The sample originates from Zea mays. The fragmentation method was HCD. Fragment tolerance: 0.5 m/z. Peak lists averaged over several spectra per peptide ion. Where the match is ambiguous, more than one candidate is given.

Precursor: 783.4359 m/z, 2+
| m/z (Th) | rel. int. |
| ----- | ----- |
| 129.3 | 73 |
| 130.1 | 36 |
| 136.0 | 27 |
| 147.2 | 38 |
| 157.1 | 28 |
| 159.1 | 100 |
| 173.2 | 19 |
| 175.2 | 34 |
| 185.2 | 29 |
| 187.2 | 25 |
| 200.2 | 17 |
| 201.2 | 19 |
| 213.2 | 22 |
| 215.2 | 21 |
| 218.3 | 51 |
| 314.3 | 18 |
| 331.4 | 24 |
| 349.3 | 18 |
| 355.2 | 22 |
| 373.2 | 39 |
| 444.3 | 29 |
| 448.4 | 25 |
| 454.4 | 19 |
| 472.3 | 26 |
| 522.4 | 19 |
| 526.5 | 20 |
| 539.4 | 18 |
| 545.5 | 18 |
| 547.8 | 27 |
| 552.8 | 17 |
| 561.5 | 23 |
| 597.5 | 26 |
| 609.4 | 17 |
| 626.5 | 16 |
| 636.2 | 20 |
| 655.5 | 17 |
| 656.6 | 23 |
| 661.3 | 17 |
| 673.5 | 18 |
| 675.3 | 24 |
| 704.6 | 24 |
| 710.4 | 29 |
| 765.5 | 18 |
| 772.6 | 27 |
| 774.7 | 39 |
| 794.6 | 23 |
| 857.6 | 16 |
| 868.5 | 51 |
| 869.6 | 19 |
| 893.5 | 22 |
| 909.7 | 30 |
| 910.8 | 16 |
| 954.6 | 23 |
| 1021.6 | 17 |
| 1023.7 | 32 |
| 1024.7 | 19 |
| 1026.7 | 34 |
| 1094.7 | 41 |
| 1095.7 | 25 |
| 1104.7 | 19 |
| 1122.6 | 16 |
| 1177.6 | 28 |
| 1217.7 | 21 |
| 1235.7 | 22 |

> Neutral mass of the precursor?
Neutral mass = 2 × (m/z − 1.00728) = 1564.857 Da.

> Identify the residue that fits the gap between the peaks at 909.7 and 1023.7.
The difference is 114.0, which corresponds to asparagine (N), residue mass 114.0.

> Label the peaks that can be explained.
129.3,y1-H2O
147.2,y1
159.1,b2
200.2,y2-H2O
201.2,y2-NH3
218.3,y2
314.3,y3-NH3
331.4,y3
355.2,b4-H2O
373.2,b4
444.3,y4 or a5
454.4,b5-H2O
472.3,b5
545.5,y5
597.5,y11^2
673.5,y6
704.6,y13^2
772.6,y7
774.7,prec-H2O^2
794.6,b8
893.5,b9
909.7,y8
910.8,y8 13C
1021.6,b10
1023.7,y9
1024.7,y9 13C
1094.7,y10
1095.7,y10 13C
1104.7,b11-H2O
1122.6,b11
1217.7,b12-H2O
1235.7,b12

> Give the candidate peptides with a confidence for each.
SAVDVANHVQTLIAK, 99%

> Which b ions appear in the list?
b2, b4, b5, b8, b9, b10, b11 and b12.

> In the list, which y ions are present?
y1, y2, y3, y5, y6, y7, y8, y9, y10, y11 and y13.

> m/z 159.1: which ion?
The identity of the m/z 159.1 peak is b2: the first 2 residues (SA), charge 1+.